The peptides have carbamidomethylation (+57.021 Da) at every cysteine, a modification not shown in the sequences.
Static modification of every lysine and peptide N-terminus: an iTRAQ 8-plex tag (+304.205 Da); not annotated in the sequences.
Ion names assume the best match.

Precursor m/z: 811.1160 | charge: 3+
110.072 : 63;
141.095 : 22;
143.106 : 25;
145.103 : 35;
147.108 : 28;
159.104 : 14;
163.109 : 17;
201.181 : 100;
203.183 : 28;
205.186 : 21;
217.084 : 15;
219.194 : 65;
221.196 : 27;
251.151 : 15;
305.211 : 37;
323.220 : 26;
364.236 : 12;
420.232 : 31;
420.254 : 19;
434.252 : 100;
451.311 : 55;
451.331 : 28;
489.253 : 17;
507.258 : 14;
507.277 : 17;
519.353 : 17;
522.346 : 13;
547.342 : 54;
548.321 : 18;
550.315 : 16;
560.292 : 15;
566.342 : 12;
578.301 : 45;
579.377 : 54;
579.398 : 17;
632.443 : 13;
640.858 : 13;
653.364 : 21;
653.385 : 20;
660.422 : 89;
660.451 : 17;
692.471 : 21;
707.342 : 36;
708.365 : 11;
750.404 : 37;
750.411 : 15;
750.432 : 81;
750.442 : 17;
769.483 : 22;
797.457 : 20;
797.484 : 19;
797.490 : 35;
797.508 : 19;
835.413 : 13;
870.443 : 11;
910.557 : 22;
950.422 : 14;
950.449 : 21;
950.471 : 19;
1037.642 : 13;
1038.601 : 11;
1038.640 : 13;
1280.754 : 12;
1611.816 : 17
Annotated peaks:
434.252 b1+
660.422 b3+
110.072 imm H
451.311 y1+
547.342 b2+
579.377 y3+
305.211 tag ion
769.483 a4+
910.557 b5+
692.471 y4+
797.484 b4+
548.321 b7++
519.353 a2+
1611.816 b12+
1038.640 b6+
522.346 y2+
640.858 b9++
364.236 internal-ILH
870.443 b13++
First choice: EILHIQGGQCGNQIGAK
How sure: confident
Could also be: none
Theoretical neutral mass: 2430.3263 Da; Precursor neutral mass: 2430.326 Da

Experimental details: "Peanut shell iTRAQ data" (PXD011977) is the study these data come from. In terms of species, the sample is from Arachis hypogaea. Digestion enzyme: trypsin. The mass spectrometer used for acquisition was TripleTOF 5600.